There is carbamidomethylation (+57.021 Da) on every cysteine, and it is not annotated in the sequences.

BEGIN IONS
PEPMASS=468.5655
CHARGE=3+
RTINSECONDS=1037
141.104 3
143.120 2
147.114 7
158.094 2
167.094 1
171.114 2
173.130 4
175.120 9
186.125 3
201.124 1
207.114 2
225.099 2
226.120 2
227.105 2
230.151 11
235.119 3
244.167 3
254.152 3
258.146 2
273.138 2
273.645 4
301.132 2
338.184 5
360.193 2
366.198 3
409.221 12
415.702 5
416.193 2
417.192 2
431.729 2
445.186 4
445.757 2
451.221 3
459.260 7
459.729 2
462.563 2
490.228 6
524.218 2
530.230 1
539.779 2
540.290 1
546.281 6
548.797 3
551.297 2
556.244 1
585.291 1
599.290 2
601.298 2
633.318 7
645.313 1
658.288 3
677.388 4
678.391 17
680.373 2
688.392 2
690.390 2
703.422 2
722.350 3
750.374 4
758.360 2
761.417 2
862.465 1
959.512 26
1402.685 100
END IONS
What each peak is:
mz,ion
158.094,y1-NH3
175.120,y1
273.645,y4²⁺
366.198,y9³⁺
409.221,y3
417.192,a4
431.729,y7²⁺
445.186,b4
462.563,p-H2O³⁺
524.218,b5-H2O
539.779,y9-H2O²⁺
546.281,y4
548.797,y9²⁺
551.297,internal PTKSH
633.318,y5
761.417,y6
862.465,y7
959.512,y8
Rank 1: SGYHPTKSHSFR
Estimated confidence: 0.99
Chemical formula: C62H90N20O18; Calculated monoisotopic mass: 1402.6742 Da; Mass error: +0.3 ppm; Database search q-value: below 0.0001; From protein: Complement factor H-related protein 2 (CFHR2, P36980); Position in protein: 243-254; Taxon: Homo sapiens; Measured neutral mass: 1402.675 Da; Order taken from the database: S1-Y3, S10-F11

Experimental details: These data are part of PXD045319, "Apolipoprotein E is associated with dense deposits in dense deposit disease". The origin of the sample is Homo sapiens. Experimental condition: material: laser-microdissected glomeruli (FFPE kidney biopsy); clinical group: C3 glomerulonephritis. The peptides result from digestion with trypsin.